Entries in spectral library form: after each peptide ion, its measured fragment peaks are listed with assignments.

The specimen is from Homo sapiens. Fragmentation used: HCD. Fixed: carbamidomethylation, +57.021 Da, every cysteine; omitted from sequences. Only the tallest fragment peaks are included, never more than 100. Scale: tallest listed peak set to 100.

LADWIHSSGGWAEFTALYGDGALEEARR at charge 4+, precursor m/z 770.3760
110.072 : 5 (imm H)
120.081 : 23 (imm F)
130.066 : 17
136.076 : 4 (imm Y)
157.134 : 16 (a2)
159.092 : 32 (imm W)
171.150 : 2
173.092 : 6 (int TA)
175.119 : 7 (y1)
185.129 : 14 (b2)
199.145 : 6
201.088 : 10 (int AE)
221.129 : 5 (int FT-CO)
231.113 : 6 (int FT-H2O)
249.124 : 8 (int FT)
274.119 : 4
300.156 : 7 (b3)
302.150 : 5
342.147 : 4
360.155 : 3
402.257 : 5 (y3)
431.193 : 5
449.200 : 2
451.247 : 52 (y8(2+))
458.239 : 5 (a4)
486.236 : 7 (b4)
508.761 : 5 (y9(2+))
526.247 : 2
531.302 : 4 (y4)
537.272 : 36 (y10(2+))
549.749 : 2
552.259 : 3 (int DWIH)
583.278 : 2
584.762 : 4
585.266 : 5
591.790 : 25
599.323 : 5 (b5)
605.786 : 11 (b11(2+))
618.804 : 77 (y11(2+))
627.808 : 2
641.306 : 15 (b12(2+))
675.346 : 64 (y12(2+))
683.290 : 2
705.828 : 11 (b13(2+))
710.865 : 80 (y13(2+))
736.375 : 7 (b6)
752.391 : 5 (y14-H2O(2+))
756.391 : 5
757.379 : 2
761.388 : 100 (y14(2+))
765.872 : 4 (precursor-H2O(4+))
780.363 : 2
796.378 : 2
812.357 : 5
821.387 : 8
823.418 : 4 (b7)
825.912 : 6 (y15-H2O(2+))
827.398 : 16 (y23(3+))
834.922 : 85 (y15(2+))
856.909 : 2
865.084 : 4 (y24(3+))
890.438 : 11 (y16-H2O(2+))
890.938 : 15 (y16-NH3(2+))
899.444 : 56 (y16(2+))
901.480 : 13 (y8)
902.497 : 8
910.440 : 4 (b8)
911.424 : 5
925.950 : 2 (y17-H2O(2+))
926.469 : 9
927.457 : 5
934.962 : 31 (y17(2+))
959.783 : 4
965.459 : 10 (y26(3+))
975.513 : 10
976.529 : 5
989.142 : 4 (y27(3+))
989.465 : 8
1024.487 : 21 (b10)
1026.471 : 6
1027.453 : 2
1041.499 : 6
1056.512 : 7 (y19(2+))
1097.484 : 9
1128.543 : 6 (y21(2+))
1152.556 : 8
1153.541 : 6 (b22(2+))
1168.519 : 4
1172.054 : 11 (y22(2+))
1182.571 : 4 (a11)
1183.573 : 5 (a11 isotope)
1210.570 : 15 (b11)
1219.575 : 5 (y11-NH3)
1229.562 : 7
1236.597 : 2 (y11)
1240.587 : 5 (y23(2+))
1281.601 : 15 (b12)
1297.557 : 2
1342.645 : 5
1410.650 : 16 (b13)
Match probability: 99%

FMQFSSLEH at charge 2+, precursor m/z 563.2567
110.072 : 18 (imm H)
120.082 : 48 (imm F)
129.103 : 15
130.087 : 4
133.087 : 5
134.994 : 5
136.077 : 18
143.119 : 2
147.114 : 7
149.075 : 2
156.078 : 54 (y1)
158.097 : 6
159.093 : 5
171.150 : 5
173.130 : 10 (int SL-CO)
175.120 : 7
183.114 : 2 (int SL-H2O)
185.166 : 2
186.125 : 2
199.146 : 10
199.182 : 2
201.125 : 20 (int SL)
203.120 : 100
207.114 : 4
210.151 : 2
229.120 : 1
231.115 : 14
235.145 : 2
243.136 : 2 (int LE)
248.141 : 6 (int QF-CO)
249.100 : 5
251.123 : 98 (a2)
260.109 : 17 (int MQ)
262.091 : 2
265.157 : 2
267.111 : 15 (y2-H2O)
270.146 : 4 (int SSL-H2O)
276.134 : 2 (int QF)
279.118 : 20 (b2)
282.182 : 10
285.122 : 22 (y2)
288.156 : 1 (int SSL)
292.946 : 2
292.979 : 47
300.194 : 10
304.131 : 2
336.231 : 2
337.214 : 2
346.142 : 2
353.259 : 2
366.205 : 2
371.269 : 2
381.252 : 12
397.155 : 2
398.206 : 9 (y3)
406.190 : 2
407.178 : 18 (b3)
407.223 : 2
415.202 : 33 (y7-H2O(2+))
417.209 : 5
424.203 : 3 (y7(2+))
433.171 : 3
454.975 : 4
464.961 : 5
465.959 : 5
467.226 : 3 (y4-H2O)
481.207 : 2 (y8-NH3(2+))
485.241 : 18 (y4)
528.253 : 7
545.277 : 5
546.263 : 6
554.261 : 7
566.291 : 2
572.273 : 44 (y5)
572.355 : 3
595.789 : 4
637.333 : 4
671.428 : 2
674.317 : 10
677.319 : 13
686.453 : 2
692.329 : 7
701.331 : 7 (y6-H2O)
709.426 : 2
718.358 : 2
719.341 : 59 (y6)
721.357 : 2
768.381 : 4
779.922 : 2
789.415 : 7
811.373 : 2
812.367 : 6
813.410 : 2
829.389 : 22 (y7-H2O)
830.375 : 55 (y7-NH3)
847.400 : 28 (y7)
849.519 : 1
903.422 : 4
961.418 : 1 (y8-NH3)
978.442 : 7 (y8)
Match probability: 99%